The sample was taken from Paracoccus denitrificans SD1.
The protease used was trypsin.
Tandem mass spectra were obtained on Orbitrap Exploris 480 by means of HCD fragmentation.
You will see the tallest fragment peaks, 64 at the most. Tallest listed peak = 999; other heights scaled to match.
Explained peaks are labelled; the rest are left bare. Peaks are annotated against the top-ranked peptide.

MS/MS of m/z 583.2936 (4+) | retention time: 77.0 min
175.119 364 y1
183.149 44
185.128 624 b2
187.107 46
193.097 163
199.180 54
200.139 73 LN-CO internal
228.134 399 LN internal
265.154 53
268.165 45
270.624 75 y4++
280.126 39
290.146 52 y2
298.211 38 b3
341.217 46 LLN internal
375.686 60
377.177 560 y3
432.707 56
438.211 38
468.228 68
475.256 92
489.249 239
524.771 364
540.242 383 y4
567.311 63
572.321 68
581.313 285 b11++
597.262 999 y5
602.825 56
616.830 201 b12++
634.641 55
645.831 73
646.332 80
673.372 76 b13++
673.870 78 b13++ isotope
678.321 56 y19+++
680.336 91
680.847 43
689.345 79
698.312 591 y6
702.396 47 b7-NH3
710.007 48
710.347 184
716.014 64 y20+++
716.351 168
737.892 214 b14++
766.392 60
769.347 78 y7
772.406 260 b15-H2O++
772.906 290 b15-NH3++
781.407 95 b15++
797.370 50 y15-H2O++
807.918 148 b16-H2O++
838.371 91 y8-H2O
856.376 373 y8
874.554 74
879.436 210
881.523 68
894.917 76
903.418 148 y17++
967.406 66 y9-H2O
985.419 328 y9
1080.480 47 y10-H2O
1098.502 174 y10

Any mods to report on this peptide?
No, none.

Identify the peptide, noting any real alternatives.
ALLNLGHTFGHALESATGYSDR [secure]